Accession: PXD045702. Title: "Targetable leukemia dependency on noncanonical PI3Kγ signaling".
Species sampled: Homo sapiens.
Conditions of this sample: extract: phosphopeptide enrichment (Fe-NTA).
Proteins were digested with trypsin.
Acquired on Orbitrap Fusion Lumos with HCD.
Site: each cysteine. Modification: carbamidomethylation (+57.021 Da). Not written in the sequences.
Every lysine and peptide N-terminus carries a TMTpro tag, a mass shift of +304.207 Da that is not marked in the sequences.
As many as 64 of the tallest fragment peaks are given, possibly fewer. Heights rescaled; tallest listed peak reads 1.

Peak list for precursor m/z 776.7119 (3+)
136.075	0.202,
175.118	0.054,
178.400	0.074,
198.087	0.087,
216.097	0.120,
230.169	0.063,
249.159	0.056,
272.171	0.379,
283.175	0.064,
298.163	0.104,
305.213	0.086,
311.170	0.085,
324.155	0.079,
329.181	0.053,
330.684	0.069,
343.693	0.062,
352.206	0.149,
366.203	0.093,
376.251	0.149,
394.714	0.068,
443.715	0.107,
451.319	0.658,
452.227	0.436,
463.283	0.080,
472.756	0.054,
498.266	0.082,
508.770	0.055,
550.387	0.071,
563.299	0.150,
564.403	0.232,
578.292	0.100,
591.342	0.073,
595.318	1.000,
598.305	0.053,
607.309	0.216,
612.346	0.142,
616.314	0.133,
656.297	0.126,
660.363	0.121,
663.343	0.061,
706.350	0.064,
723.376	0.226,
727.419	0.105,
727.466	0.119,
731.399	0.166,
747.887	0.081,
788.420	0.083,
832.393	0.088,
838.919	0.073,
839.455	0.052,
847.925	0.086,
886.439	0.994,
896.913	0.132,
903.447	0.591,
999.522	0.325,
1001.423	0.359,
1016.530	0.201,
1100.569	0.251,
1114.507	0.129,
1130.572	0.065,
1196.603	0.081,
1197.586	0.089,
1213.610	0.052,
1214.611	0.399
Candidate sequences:
1. ASQS[Phospho]AGDINTIYQPPEPR 99%
Modified residues: phosphorylation on S4; Mass error: +0.8 ppm; Matched intensity: 63%; Bonds covered: 13 of 17; Observed mass: 2327.114 Da
Annotation: {"y1 +R": 175.118, "y2 +P": 272.171, "y4 +PE": 498.266, "y5 +P": 595.318, "y5^2": 298.163, "y6 +Q": 723.376, "y7 +Y": 886.439, "y8 +I": 999.522, "y9 +T": 1100.569, "y10 +N": 1214.611, "b1 +A": 376.251, "b2 +S": 463.283, "b3 +Q": 591.342, "b7": 1001.423, "b8 +I": 1114.507, "y5-NH3": 578.292, "y6-NH3": 706.350, "y10-H2O": 1196.603, "y10-NH3": 1197.586, "b4-H3PO4": 660.363, "b5-H3PO4": 731.399, "b6-H3PO4": 788.420, "b7-H3PO4": 903.447, "b8-H3PO4": 1016.530, "b9-H3PO4": 1130.572, "internal SQ-H2O": 198.087, "internal SQ": 216.097, "internal INT-H2O": 311.170, "internal PPE": 324.155, "internal INT": 329.181, "Y immonium": 136.075, "cleaved tag": 305.213}